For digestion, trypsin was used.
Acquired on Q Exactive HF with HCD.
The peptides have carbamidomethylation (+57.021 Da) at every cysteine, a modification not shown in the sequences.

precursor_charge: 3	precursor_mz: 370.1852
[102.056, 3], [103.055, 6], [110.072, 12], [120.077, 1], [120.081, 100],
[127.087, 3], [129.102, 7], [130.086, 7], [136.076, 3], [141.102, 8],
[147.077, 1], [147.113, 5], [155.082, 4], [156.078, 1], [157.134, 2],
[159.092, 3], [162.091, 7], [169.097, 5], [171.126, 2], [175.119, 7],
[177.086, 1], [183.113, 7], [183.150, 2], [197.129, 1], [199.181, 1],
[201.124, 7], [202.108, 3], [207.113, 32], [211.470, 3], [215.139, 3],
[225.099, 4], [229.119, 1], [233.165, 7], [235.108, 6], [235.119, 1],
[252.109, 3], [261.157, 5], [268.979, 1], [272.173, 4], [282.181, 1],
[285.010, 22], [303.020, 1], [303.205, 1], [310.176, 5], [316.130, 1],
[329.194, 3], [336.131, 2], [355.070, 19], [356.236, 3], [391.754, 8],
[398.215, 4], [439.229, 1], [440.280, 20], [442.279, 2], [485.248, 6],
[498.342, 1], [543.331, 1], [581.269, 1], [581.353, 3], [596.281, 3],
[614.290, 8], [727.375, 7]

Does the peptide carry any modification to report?
No modifications to list.

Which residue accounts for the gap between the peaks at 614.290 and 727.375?
With a residue mass of 113.084, leucine or isoleucine (L/I) matches the gap of 113.085.

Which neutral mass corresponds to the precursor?
The value is 1107.534 Da, the product of (m/z − 1.00728) and 3.

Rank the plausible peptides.
FSFLESHNK, 99%

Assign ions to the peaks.
  102.056 imm E
  110.072 imm H
  120.081 imm F
  129.102 y1-H2O
  130.086 y1-NH3
  147.113 y1
  207.113 a2
  225.099 internal-SH
  235.108 b2
  252.109 internal-HN
  261.157 y2
  398.215 y3
  485.248 y4
  596.281 y5-H2O
  614.290 y5
  727.375 y6

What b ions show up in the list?
b2.

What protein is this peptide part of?
Astrocytic phosphoprotein PEA-15 (PEA15, Q15121), residues 46 to 54.